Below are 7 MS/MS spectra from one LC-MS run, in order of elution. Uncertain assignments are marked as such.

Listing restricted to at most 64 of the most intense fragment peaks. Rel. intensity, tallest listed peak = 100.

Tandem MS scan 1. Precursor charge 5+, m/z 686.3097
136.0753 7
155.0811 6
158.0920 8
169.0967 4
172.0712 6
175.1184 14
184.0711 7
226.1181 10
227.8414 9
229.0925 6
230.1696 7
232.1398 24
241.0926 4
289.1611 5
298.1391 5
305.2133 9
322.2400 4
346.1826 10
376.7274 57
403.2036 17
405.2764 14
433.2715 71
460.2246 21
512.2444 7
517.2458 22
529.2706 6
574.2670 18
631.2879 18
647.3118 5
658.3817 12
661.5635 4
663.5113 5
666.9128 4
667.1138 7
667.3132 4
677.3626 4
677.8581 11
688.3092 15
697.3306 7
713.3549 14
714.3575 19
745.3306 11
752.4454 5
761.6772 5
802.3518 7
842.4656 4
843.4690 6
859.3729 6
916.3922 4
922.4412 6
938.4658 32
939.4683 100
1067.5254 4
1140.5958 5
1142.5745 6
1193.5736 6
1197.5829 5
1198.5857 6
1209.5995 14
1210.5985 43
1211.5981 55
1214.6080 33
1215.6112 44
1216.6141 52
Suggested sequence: [TMTpro]-RAHT[Phospho]PT[Phospho]PGIYM[Oxidation]GRPTHSGGGGGGGGGGGGGGGGR 40%; else [TMTpro]-RAHT[Phospho]PTPGIYM[Oxidation]GRPTHS[Phospho]GGGGGGGGGGGGGGGGR 25%; else [TMTpro]-RAHT[Phospho]PTPGIYM[Oxidation]GRPT[Phospho]HSGGGGGGGGGGGGGGGGR 15%; else [TMTpro]-RAHT[Phospho]PTPGIY[Phospho]M[Oxidation]GRPTHSGGGGGGGGGGGGGGGGR 5%
Same sequence; the site is what is uncertain.
From protein: Transformer-2 protein homolog alpha (TRA2A, Q13595)
Fragment assignments, taking the likeliest candidate: b4-H3PO4^2 (376.7274), y2 (232.1398), y7 (517.2458), y6 (460.2246), y8 (574.2670), y9 (631.2879), y5 (403.2036), y10 (688.3092), y1 (175.1184), y11 (745.3306), y4 (346.1826), whole tag (305.2133), y1-NH3 (158.0920), y12 (802.3518), imm Y (136.0753), int(GGGG) (229.0925), y13 (859.3729), int(GGG) (172.0712), y3 (289.1611), b4-H3PO4 (752.4454), y14 (916.3922)
Probable second peptide in the scan: [TMTpro]-QPQPSPAEGR/2 at m/z 685.87, with y5 (529.2706), b3 (658.3817), y7 (713.3549), b5 (842.4656), y9 (938.4658)

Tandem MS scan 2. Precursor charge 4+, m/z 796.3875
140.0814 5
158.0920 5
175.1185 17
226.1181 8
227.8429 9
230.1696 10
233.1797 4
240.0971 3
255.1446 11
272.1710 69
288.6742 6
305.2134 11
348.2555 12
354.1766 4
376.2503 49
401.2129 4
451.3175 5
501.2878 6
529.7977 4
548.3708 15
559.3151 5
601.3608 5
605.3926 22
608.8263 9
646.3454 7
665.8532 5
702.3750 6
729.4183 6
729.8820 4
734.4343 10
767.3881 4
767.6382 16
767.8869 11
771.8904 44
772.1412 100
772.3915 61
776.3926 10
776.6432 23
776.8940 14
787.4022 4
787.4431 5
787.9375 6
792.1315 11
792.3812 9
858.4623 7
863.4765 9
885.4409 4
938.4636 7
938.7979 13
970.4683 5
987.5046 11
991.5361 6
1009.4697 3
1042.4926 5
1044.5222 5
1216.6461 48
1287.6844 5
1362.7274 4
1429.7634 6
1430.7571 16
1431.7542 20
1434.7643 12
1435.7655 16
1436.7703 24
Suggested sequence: [TMTpro]-RDSPLQGSGQQNSQAGQRNS[Phospho]TSIEPR 75%; else [TMTpro]-RDSPLQGSGQQNS[Phospho]QAGQRNSTSIEPR 5%
Same sequence; the site is what is uncertain.
From protein: Mitogen-activated protein kinase kinase kinase kinase 4 (MAP4K4, O95819)
Fragment assignments, taking the likeliest candidate: parent-H3PO4^4 M+1 (772.1412), y2 (272.1710), parent-H3PO4^4 M+2 (772.3915), parent-H3PO4^4 (771.8904), y1 (175.1185), parent-NH3^4 (792.1315), whole tag (305.2134), y2-NH3 (255.1446), parent-NH3^4 M+1 (792.3812), b3-NH3 (646.3454), b6^2 (501.2878), b2^2 (288.6742), y6 (702.3750), b2-NH3 (559.3151), y20-H3PO4^2 (1042.4926), y1-NH3 (158.0920), b10^2 (665.8532), y18-H3PO4^2 (970.4683), y8-H3PO4 (885.4409), b11^2 (729.8820), b7^2 (529.7977), y3 (401.2129)
Probable second peptide in the scan: [TMTpro]-APQQEEGPK[TMTpro]/2 at m/z 796.45, with y1 (451.3175), y2 (548.3708), b3 (601.3608), y3 (605.3926), b4 (729.4183), y4 (734.4343), b5 (858.4623), y5 (863.4765), b6 (987.5046), y6 (991.5361), b7 (1044.5222), y8 (1216.6461)

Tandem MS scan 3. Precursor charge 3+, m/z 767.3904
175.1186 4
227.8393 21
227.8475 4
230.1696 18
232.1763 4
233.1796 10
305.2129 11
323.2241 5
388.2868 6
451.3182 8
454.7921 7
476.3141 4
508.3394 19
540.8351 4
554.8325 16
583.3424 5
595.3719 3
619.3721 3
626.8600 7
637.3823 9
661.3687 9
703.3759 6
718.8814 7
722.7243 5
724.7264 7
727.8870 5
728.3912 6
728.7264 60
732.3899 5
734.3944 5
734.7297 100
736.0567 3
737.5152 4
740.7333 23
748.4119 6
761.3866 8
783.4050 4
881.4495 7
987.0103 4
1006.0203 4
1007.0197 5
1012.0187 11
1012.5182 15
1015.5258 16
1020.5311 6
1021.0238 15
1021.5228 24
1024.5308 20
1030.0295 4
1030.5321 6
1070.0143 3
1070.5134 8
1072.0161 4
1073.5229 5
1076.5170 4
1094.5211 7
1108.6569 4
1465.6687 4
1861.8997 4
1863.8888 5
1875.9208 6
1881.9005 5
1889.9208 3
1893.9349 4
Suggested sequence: [TMTpro]-K[TMTpro]GNAEGSS[Phospho]DEEGK[TMTpro] 95%; else [TMTpro]-K[TMTpro]GNAEGS[Phospho]SDEEGK[TMTpro] 5%
Same sequence; the site is what is uncertain.
Error: -0.9 ppm
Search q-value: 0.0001
From protein: Hepatoma-derived growth factor (HDGF, P51858)
Fragment assignments, taking the likeliest candidate: parent-H3PO4^3 (734.7297), y2 (508.3394), b5^2 (554.8325), whole tag (305.2129), b8-H3PO4^2 (661.3687), y3 (637.3823), parent-H2O^3 (761.3866), y1 (451.3182), b3^2 (454.7921), b9-H3PO4^2 (718.8814), b7^2 (626.8600), y8-H3PO4 (1094.5211), y5 (881.4495), y4-H2O (748.4119), b6^2 (583.3424), b5 (1108.6569), y12-H3PO4 (1465.6687), b10-H3PO4^2 (783.4050), b1 (737.5152), y3-H2O (619.3721)

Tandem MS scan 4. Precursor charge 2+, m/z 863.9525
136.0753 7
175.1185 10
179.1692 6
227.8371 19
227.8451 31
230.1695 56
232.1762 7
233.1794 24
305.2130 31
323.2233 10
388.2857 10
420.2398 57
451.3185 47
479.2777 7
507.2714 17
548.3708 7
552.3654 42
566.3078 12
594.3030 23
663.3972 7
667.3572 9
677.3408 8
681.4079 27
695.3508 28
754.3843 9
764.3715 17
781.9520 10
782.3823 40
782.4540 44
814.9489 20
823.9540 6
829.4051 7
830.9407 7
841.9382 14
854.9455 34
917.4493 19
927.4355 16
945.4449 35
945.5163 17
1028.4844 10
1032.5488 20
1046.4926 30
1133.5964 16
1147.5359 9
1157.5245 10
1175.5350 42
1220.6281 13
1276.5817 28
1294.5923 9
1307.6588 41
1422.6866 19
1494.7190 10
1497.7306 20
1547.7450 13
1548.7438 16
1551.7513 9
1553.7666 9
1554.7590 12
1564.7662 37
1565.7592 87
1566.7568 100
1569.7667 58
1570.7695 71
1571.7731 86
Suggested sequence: [TMTpro]-DSSTSYTETK[TMTpro] 99%
Error: -0.8 ppm
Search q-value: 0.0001
From protein: Apoptotic chromatin condensation inducer in the nucleus (ACIN1, Q9UKV3)
Fragment assignments: b1 (420.2398), y1 (451.3185), y4 (782.4540), y2 (552.3654), b8 (1175.5350), y9 (1307.6588), b5 (782.3823), b6 (945.4449), parent-H2O^2 (854.9455), whole tag (305.2130), b7 (1046.4926), b9 (1276.5817), b4 (695.3508), y3 (681.4079), b3 (594.3030), y6 (1032.5488), a6 (917.4493), b5-H2O (764.3715), b2 (507.2714), y5 (945.5163), y7 (1133.5964), b6-H2O (927.4355), y8 (1220.6281), a3 (566.3078), b8-H2O (1157.5245), b7-H2O (1028.4844), a5 (754.3843), a4 (667.3572), a8 (1147.5359), b4-H2O (677.3408), imm Y (136.0753), y3-H2O (663.3972), a2 (479.2777)

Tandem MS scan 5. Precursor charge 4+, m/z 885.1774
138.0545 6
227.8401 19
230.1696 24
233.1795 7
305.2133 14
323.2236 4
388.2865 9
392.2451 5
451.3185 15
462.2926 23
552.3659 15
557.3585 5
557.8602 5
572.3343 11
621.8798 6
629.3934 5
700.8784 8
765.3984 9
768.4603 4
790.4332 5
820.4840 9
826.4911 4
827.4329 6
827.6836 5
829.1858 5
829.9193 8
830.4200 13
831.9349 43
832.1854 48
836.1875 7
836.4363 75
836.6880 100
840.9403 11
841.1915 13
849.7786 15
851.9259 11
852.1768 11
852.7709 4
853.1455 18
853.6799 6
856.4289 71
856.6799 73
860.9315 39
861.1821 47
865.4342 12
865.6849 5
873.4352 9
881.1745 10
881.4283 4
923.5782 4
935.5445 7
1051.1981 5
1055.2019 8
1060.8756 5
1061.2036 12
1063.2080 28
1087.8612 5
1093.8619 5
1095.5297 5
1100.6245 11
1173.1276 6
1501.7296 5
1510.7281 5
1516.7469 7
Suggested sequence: [TMTpro]-K[TMTpro]ADSSSSEEESSS[Phospho]S[Phospho]EEEK[TMTpro]TK[TMTpro] 30%; else [TMTpro]-K[TMTpro]ADSSSSEEESS[Phospho]S[Phospho]SEEEK[TMTpro]TK[TMTpro] 25%; else [TMTpro]-K[TMTpro]ADSSSSEEESS[Phospho]SS[Phospho]EEEK[TMTpro]TK[TMTpro] 15%; else [TMTpro]-K[TMTpro]ADSSSSEEES[Phospho]S[Phospho]SSEEEK[TMTpro]TK[TMTpro] 5%
Same sequence; the site is what is uncertain.
Fragment assignments, taking the likeliest candidate: b3^2 (462.2926), y1 (451.3185), y2 (552.3659), whole tag (305.2133), b10^2 M+1 (830.4200), b11^2 (873.4352), b9^2 (765.3984), b8^2 (700.8784), b10^2 (829.9193), y5^2 (621.8798), y4^2 M+1 (557.8602), y4^2 (557.3585), b3 (923.5782)

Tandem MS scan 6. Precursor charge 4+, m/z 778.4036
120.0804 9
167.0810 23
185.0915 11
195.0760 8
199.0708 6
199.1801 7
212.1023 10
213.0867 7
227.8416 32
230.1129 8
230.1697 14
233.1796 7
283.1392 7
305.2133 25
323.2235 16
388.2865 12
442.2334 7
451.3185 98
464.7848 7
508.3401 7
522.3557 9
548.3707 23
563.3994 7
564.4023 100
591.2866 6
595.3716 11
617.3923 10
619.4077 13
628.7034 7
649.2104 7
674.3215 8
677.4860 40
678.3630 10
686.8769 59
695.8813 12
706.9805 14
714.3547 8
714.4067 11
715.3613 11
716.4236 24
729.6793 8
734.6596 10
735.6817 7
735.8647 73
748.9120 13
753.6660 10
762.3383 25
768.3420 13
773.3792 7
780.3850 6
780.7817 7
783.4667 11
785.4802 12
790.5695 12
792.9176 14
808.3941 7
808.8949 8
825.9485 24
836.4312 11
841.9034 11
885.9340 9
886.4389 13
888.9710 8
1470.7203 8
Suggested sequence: [TMTpro]-IRERS[Phospho]ESLDPDSSM[Oxidation]DTTLILK[TMTpro] 75%; else [TMTpro]-IRERSES[Phospho]LDPDSSM[Oxidation]DTTLILK[TMTpro] 20%
Same sequence; the site is what is uncertain.
From protein: Centrosomal protein of 170 kDa (CEP170, Q5SW79)
Fragment assignments, taking the likeliest candidate: y2 (564.4023), y1 (451.3185), b9^2 (735.8647), b9-H3PO4^2 (686.8769), y3 (677.4860), whole tag (305.2133), b15^3 (706.9805), b11-H3PO4^2 (792.9176), y4 (790.5695), b11^2 (841.9034), b12-H3PO4^2 (836.4312), int(DP-CO) (185.0915), b9 (1470.7203), int(PDSSM[Oxidation]D) (649.2104), b5-H3PO4^2 (464.7848), int(DP) (213.0867)

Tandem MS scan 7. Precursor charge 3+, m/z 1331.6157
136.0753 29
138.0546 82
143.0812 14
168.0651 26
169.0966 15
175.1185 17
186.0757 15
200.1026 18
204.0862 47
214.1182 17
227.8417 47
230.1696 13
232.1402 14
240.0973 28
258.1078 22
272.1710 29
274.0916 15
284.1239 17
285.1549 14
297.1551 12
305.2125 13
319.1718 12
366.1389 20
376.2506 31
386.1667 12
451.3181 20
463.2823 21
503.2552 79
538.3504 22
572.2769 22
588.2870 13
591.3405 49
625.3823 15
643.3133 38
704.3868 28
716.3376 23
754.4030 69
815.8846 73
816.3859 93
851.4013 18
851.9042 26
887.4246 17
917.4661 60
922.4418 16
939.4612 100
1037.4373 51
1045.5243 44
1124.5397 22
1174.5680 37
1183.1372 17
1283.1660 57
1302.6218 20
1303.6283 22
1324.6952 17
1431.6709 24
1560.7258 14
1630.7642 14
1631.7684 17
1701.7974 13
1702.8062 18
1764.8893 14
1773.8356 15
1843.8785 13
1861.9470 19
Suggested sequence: [TMTpro]-ASQYYQEQEQAAAAAAAASTQAQQGQPAQAS[Phospho]PSSGR 98%
Error: -0.1 ppm
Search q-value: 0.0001
From protein: Ubiquitin carboxyl-terminal hydrolase MINDY-2 (MINDY2, Q8NBR6)
Fragment assignments: y10-H3PO4 (939.4612), y5 (503.2552), b4 (754.4030), b5 (917.4661), y10 (1037.4373), b3 (591.3405), b6 (1045.5243), y7-H3PO4 (643.3133), b7 (1174.5680), b1 (376.2506), imm Y (136.0753), int(QE-H2O) (240.0973), b9 (1431.6709), b8 M+1 (1303.6283), y12-H3PO4 (1124.5397), y6-H3PO4 (572.2769), int(QE) (258.1078), b2 (463.2823), b8 (1302.6218), b12 M+1 (1702.8062), int(QA) (200.1026), b11 M+1 (1631.7684), y1 (175.1185), int(AAA) (214.1182), int(PA) (169.0966), int(AA) (143.0812), b11 (1630.7642), y2 (232.1402), int(AAAA) (285.1549), whole tag (305.2125), b14 (1843.8785), b12 (1701.7974), int(QEQ) (386.1667), y3 (319.1718), int(QPA) (297.1551)

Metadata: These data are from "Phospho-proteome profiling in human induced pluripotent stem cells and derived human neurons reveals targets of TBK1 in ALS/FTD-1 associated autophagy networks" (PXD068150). This one is from Homo sapiens. Recorded for this sample: method: TMTpro 18-plex, Orbitrap HCD MS2. The protease used was trypsin. Fragmented by HCD.